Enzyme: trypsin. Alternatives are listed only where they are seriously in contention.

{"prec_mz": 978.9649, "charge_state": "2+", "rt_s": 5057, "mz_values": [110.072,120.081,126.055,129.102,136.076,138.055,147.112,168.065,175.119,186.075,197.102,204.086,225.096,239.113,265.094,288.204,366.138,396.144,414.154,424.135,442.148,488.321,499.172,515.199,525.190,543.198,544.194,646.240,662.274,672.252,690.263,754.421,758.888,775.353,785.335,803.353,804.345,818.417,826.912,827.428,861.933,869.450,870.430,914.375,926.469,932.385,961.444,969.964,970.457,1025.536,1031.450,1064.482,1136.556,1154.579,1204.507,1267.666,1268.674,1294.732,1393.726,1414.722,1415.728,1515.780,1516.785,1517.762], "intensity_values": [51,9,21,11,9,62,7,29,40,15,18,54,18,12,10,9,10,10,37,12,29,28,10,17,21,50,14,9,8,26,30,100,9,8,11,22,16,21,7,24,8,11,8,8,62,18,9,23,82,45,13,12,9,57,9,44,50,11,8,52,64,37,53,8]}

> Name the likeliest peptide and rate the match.
GC(+57.02)SHTFIEVGDHESLLR
Confidence: 99%
Also possible: nothing close

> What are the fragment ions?
754.421 is y6 | 970.457 is prec-NH3++ | 1415.728 is y12 13C | 926.469 is y8 | 1154.579 is y10 | 1516.785 is y13 13C | 1414.722 is y12 | 110.072 is imm. H | 543.198 is b5 | 1268.674 is y11 13C | 1025.536 is y9 | 1267.666 is y11 | 175.119 is y1 | 1515.780 is y13 | 414.154 is a4 | 690.263 is b6 | 442.148 is b4 | 488.321 is y4 | 672.252 is b6-H2O | 969.964 is prec-H2O++ | 803.353 is b7 | 818.417 is y14-NH3++ | 525.190 is b5-H2O | 932.385 is b8 | 225.096 is int. SH | 197.102 is int. SH-CO | 515.199 is a5 | 1031.450 is b9 | 424.135 is b4-H2O | 239.113 is int. HT | 869.450 is y7 | 785.335 is b7-H2O | 288.204 is y2 | 120.081 is imm. F | 1136.556 is y10-H2O | 662.274 is a6 | 775.353 is a7 | 861.933 is y15-NH3++ | 870.430 is y15++ | 914.375 is b8-H2O | 826.912 is y14++